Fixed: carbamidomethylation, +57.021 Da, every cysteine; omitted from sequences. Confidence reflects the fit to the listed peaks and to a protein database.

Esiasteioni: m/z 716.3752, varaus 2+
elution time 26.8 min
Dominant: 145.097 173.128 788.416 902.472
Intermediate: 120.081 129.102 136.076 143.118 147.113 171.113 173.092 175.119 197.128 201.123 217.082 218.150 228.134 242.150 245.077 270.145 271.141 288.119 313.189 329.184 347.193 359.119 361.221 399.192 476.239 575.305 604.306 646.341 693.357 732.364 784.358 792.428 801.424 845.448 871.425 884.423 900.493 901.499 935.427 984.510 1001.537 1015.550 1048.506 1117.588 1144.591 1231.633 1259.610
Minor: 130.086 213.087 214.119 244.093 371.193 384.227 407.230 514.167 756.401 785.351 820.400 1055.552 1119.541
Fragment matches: 902.472 -> y8 | 173.128 -> a2 | 201.123 -> b2 | 1015.550 -> y9 | 175.119 -> y1 | 1231.633 -> y11 | 732.364 -> y6 | 476.239 -> y4 | 604.306 -> y5 | 1144.591 -> y10 | 845.448 -> y7 | 361.221 -> y3 | 399.192 -> b4-H2O | 270.145 -> b3-H2O
Match: SLSELGLQQDSVR
Reliability: 99%
Theoretical neutral mass: 1430.7365 Da
Error: -0.5 ppm
Share of listed intensity explained: 37%
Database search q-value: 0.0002
Protein match: Pyruvate carboxylase (PYC, Q8JHF6)
Order taken from the database: S1-L2, S11-V12

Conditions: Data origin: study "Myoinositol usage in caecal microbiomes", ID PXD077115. The sample comes from Gallus gallus. Culture cell pellets washed in PBS, lysed in SDS buffer, SDS-PAGE with in-gel trypsin digestion, C18 stage-tip cleanup; label-free LC-MS/MS on Orbitrap; protein-SIP analysis with Sipros4. The sample: material: enrichment culture cell pellet from caecal digesta; treatment: 13C-labelled myo-inositol, 1 mM; dose: 1 mM; time: 8 hour incubation; medium: anaerobic minimal medium, 39 °C. Protease used: trypsin. MS/MS on Q Exactive HF, fragmentation by HCD.